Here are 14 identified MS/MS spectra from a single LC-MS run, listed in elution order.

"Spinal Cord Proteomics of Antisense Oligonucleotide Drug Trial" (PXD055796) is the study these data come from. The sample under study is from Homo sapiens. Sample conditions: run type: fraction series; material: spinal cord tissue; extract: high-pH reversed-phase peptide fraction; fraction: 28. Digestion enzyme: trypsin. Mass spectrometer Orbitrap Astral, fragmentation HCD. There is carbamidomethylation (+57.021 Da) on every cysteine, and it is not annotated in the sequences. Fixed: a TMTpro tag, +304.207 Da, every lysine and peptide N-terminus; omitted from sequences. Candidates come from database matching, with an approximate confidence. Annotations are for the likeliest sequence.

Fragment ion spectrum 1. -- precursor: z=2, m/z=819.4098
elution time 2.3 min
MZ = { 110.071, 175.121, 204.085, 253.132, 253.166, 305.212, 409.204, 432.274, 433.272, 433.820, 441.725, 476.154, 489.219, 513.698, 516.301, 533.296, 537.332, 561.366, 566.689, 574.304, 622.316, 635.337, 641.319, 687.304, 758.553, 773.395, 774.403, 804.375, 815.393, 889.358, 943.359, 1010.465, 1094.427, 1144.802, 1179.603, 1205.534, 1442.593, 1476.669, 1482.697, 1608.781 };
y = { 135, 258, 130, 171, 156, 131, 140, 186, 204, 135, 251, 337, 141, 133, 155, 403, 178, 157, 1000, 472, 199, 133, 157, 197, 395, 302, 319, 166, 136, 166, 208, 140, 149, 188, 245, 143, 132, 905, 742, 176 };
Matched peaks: y1 +R at 175.121; y4 +MPI at 516.301; y6 +QE at 773.395; y10 at 1205.534; b1 +Q at 433.272; cleaved tag at 305.212
Candidate: QESSEQEMPIR (90%)

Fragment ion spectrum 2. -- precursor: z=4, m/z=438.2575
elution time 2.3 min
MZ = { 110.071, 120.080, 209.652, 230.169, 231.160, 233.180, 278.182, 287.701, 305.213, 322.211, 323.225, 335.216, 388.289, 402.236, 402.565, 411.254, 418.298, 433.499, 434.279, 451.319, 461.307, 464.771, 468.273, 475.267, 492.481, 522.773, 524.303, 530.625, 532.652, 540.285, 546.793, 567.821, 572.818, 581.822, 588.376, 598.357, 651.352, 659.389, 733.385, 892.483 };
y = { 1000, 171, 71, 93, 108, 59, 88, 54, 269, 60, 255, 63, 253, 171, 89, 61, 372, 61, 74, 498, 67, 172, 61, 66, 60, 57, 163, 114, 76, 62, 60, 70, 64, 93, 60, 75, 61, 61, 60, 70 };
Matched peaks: y1 +K at 451.319; y2 +H at 588.376; y6^2+ at 540.285; b1 +R at 461.307; b1^2+ at 231.160; b2^2+ +L at 287.701; b5^2+ +PPC at 464.771; b7^2+ +FS at 581.822; b7-H2O^2+ at 572.818; H immonium at 110.071; F immonium at 120.080; cleaved tag at 305.213
Candidate: RLPPCFSHK (99%)

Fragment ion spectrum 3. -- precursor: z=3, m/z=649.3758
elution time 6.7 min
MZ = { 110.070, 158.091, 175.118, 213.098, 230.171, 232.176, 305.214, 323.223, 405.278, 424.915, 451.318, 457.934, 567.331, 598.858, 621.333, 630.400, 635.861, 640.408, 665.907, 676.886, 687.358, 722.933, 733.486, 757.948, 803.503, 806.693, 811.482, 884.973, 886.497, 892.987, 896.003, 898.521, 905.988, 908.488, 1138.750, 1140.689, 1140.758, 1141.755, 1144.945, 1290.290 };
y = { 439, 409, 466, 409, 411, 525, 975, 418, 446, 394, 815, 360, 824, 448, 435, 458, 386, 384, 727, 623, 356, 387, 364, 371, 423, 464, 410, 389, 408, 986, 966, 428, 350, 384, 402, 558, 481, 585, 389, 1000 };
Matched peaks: y1 +R at 175.118; b9^2+ at 665.907; b11^2+ +PS at 757.948; b14^2+ +EGA at 886.497; y1-NH3 at 158.091; b4-NH3 at 803.503; cleaved tag at 305.214
Candidate: VFLRPLTQAPSEGAR (90%)

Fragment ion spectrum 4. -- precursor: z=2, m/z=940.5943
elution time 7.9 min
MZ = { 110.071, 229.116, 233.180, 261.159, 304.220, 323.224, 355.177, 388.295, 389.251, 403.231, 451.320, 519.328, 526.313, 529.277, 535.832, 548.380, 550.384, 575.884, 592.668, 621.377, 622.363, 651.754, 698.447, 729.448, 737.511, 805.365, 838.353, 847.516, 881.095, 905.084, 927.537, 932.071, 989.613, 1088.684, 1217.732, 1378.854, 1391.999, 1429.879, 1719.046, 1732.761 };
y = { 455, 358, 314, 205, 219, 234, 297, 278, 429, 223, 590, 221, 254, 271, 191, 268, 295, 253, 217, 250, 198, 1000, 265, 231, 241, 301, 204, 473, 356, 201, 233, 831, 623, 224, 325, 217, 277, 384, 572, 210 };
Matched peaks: y1 +K at 451.320; y2 +V at 550.384; b1 +K at 737.511; b4 +FGF at 1088.684; b5 +E at 1217.732; b7 +LV at 1429.879; b4-H2O^2+ at 535.832; precursor-NH3^2+ at 932.071
Candidate: KFGFELVK (99%)

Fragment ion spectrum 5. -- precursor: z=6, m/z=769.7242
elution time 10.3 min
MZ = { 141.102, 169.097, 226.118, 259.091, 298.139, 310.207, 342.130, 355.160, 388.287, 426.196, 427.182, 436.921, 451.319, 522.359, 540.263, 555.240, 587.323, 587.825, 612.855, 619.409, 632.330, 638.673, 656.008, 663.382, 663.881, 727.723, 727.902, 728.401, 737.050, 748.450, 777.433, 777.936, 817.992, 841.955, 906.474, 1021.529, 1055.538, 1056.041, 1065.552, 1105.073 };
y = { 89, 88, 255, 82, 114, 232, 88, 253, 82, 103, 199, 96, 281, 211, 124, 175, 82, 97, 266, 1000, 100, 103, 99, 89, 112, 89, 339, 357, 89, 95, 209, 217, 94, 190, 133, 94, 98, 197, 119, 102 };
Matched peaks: y1 +K at 451.319; y2 +A at 522.359; y3 +P at 619.409; y3^2+ at 310.207; y4 +E at 748.450; y8^2+ at 587.323; b5^2+ at 612.855; b6^2+ +T at 663.382; b7^2+ +E at 727.902; b8^2+ +V at 777.433; b9^2+ +E at 841.955; b10^2+ +E at 906.474; b14-H2O^2+ at 1055.538; b14-NH3^2+ at 1056.041; b15-H2O^2+ at 1105.073; int(PA-CO) at 141.102; int(PA) at 169.097; int(PQ) at 226.118; int(EE) at 259.091; int(PAE) at 298.139; int(EPQ) at 355.160; int(AEPQ) at 426.196; int(PAEE) at 427.182; int(PAEEL) at 540.263; int(PQEAE) at 555.240; y8^2+ M+1 at 587.825; b6^2+ M+1 at 663.881; b7^2+ M+1 at 728.401; b8^2+ M+1 at 777.936
Candidate: TEEQKTEVEETAGSVPAEELVEMDAEPQEAEPAK (90%)

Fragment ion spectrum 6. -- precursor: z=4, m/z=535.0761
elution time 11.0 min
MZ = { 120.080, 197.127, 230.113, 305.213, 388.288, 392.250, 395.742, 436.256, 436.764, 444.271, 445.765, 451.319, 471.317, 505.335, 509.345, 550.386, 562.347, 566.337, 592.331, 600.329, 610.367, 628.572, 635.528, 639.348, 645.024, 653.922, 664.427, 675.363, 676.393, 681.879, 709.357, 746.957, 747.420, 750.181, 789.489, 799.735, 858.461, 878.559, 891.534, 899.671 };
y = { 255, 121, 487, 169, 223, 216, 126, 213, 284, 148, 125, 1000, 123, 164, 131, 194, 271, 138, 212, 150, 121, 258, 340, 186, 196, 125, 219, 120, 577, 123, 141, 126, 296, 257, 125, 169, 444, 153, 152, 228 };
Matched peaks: y1 +K at 451.319; y2 +V at 550.386; y3 +N at 664.427; y5 +TL at 878.559; b1 +S at 392.250; b2 +I at 505.335; b3 +G at 562.347; b4 +N at 676.393; b5 +L at 789.489; cleaved tag at 305.213
Candidate: SIGNLTQLQTLNVK (99%)

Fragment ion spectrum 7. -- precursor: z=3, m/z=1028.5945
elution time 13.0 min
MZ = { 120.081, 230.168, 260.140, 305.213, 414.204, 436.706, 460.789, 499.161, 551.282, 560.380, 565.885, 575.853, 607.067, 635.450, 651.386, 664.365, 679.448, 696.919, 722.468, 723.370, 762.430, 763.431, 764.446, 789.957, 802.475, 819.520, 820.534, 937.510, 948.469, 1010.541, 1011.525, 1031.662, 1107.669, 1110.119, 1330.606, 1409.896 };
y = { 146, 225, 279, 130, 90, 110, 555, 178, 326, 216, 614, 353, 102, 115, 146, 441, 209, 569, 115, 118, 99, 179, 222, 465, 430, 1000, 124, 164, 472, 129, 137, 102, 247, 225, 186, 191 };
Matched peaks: y4 at 722.468; y5 +P at 819.520; y6^2+ +T at 460.789; b5^2+ at 575.853; b7^2+ +LE at 696.919; b8^2+ +W at 789.957; cleaved tag at 305.213
Candidate: EAVKNLEWIAGGTWTPSALK (90%)

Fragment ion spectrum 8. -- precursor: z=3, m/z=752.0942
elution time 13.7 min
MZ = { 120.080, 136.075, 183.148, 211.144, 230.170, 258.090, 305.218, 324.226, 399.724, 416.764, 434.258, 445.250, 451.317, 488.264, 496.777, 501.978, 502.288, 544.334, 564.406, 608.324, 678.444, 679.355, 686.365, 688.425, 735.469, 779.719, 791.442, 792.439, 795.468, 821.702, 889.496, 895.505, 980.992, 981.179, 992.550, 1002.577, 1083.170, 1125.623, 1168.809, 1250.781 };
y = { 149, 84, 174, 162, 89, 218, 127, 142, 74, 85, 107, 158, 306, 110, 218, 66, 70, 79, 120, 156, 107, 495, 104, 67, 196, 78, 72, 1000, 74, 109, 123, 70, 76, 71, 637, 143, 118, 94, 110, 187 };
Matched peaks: y1 +K at 451.317; y2 +L at 564.406; y3 +N at 678.444; y4 +G at 735.469; y5 +C at 895.505; y6 +P at 992.550; y6^2+ at 496.777; b1 +E at 434.258; b3 +SS at 608.324; b4 +A at 679.355; b5 +L at 792.439; b6 +P at 889.496; b7 +L at 1002.577; y6-NH3^2+ at 488.264; int(LP-CO) at 183.148; int(LP) at 211.144; int(PC) at 258.090; int(LPL) at 324.226; F immonium at 120.080
Candidate: ESSALPLLFPCGNLK (99%)

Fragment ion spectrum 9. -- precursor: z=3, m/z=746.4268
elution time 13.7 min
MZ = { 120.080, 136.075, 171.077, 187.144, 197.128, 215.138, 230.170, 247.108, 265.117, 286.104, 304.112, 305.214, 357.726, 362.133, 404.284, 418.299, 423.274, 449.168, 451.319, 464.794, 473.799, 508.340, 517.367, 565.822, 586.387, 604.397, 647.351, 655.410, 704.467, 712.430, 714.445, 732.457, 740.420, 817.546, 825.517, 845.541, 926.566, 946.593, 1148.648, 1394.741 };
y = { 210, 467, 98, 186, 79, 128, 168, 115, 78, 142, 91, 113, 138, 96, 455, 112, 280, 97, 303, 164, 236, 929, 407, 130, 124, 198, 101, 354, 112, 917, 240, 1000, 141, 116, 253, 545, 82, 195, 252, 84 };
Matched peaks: y1 +K at 451.319; y2 +G at 508.340; y3 +F at 655.410; y4 +G at 712.430; y5 +I at 825.517; y6 +T at 926.566; b1 +V at 404.284; b2 +L at 517.367; b3 +S at 604.397; b4 +Q at 732.457; b5 +L at 845.541; b6 +T at 946.593; b8 +SD at 1148.648; b3-H2O at 586.387; b4-H2O at 714.445; b10-H2O at 1394.741; a4 at 704.467; a5 at 817.546; precursor-H2O^3+ at 740.420; int(LT-CO) at 187.144; int(LT-H2O) at 197.128; int(LT) at 215.138; int(YT-H2O) at 247.108; int(YT) at 265.117; int(TSD-H2O) at 286.104; int(TSD) at 304.112; F immonium at 120.080; Y immonium at 136.075; cleaved tag at 305.214
Candidate: VLSQLTSDYTIGFGK (99%)

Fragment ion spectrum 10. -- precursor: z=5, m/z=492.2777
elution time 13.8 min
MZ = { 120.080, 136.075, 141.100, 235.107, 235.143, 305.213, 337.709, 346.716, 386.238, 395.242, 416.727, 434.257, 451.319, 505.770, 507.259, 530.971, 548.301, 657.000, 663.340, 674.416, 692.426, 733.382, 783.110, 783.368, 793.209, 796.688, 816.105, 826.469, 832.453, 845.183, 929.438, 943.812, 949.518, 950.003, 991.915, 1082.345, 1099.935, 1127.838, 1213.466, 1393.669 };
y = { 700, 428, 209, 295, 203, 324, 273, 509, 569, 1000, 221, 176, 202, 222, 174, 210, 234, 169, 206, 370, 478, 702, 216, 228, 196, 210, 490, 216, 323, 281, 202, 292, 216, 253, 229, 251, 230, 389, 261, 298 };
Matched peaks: y1 +K at 451.319; y4 +PGS at 692.426; y4^2+ at 346.716; y5^2+ +P at 395.242; b1 +E at 434.257; b2 +N at 548.301; b4 +NA at 733.382; b5 +V at 832.453; y4-H2O at 674.416; y4-H2O^2+ at 337.709; y5-H2O^2+ at 386.238; int(YA) at 235.107; F immonium at 120.080; Y immonium at 136.075; cleaved tag at 305.213
Candidate: ENNAVYAFLGLTAPPGSK (90%)

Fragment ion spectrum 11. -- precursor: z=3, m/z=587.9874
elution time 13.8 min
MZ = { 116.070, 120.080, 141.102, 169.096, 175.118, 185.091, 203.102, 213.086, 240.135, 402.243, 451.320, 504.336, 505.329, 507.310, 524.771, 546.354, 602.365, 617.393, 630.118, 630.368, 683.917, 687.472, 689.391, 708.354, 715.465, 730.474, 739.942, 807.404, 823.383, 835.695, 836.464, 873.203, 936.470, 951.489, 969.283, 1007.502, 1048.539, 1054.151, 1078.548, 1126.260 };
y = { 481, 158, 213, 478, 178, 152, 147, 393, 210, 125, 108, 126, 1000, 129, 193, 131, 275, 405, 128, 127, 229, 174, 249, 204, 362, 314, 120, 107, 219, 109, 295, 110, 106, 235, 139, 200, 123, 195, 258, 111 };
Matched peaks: y1 +P at 116.070; y2 +S at 203.102; b2 +LQ at 546.354; b3 +A at 617.393; b4 +L at 730.474; y2-H2O at 185.091
Candidate: LQALVNSLCAGQSP (90%)

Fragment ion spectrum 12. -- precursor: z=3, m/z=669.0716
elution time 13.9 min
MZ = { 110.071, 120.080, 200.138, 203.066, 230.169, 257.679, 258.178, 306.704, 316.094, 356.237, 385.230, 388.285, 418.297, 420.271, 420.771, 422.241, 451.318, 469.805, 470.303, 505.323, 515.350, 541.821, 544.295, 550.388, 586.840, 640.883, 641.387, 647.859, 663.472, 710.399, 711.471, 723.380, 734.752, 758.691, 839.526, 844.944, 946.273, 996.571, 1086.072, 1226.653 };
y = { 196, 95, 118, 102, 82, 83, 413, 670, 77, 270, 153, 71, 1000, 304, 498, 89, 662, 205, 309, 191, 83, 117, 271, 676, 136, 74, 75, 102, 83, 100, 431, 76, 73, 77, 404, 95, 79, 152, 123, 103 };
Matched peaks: y1 +K at 451.318; y2 +V at 550.388; y3 +L at 663.472; y6 +MDS at 996.571; b1 +L at 418.297; b2 +P at 515.350; b4 +PV at 711.471; b5 +Q at 839.526; int(PPVQ) at 422.241
Candidate: LPPVQVAMDSLVK (99%)

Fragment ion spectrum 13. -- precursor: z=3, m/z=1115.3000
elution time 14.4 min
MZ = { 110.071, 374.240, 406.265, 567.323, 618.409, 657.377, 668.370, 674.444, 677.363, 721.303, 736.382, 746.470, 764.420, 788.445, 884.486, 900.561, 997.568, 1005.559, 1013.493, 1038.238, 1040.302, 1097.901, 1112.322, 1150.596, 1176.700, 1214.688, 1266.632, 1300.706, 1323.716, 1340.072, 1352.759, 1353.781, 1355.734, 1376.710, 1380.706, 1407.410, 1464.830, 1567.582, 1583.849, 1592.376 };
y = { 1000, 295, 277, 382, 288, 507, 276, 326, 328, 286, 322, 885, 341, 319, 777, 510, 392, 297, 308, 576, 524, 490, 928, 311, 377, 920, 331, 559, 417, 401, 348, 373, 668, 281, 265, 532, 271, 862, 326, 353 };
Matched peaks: y10 at 1214.688; y12 +LH at 1464.830; b1 +T at 406.265; b3 +VI at 618.409; b4 +Q at 746.470; b6 +PG at 900.561; b8 +IY at 1176.700; b9^2+ +H at 657.377; H immonium at 110.071
Candidate: TVIQPGIYHPDIQLLHPINLEFLVNR (90%)

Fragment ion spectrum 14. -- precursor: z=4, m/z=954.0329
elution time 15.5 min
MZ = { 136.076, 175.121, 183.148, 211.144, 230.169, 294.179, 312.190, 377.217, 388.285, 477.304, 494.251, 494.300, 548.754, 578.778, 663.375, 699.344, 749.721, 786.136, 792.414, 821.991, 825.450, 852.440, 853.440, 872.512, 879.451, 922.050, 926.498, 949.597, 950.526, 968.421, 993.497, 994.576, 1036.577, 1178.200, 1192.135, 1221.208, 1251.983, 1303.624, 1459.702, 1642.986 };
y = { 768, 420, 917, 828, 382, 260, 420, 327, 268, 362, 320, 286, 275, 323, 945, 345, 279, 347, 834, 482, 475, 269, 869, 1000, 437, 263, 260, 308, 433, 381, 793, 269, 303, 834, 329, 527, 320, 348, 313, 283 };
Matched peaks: y1 +R at 175.121; y11 at 1642.986; y11^2+ at 821.991; y12^2+ +T at 872.512; y13^2+ +V at 922.050; b2 +AT at 477.304; b3 +W at 663.375; b4 +E at 792.414; b5 +S at 879.451; b6 +N at 993.497; b8 +YF at 1303.624; b10 +GV at 1459.702; int(PLT-H2O) at 294.179; int(PLT) at 312.190; Y immonium at 136.076
Candidate: ATWESNYFGVPLTTVVTPEKPIPIFIER (90%)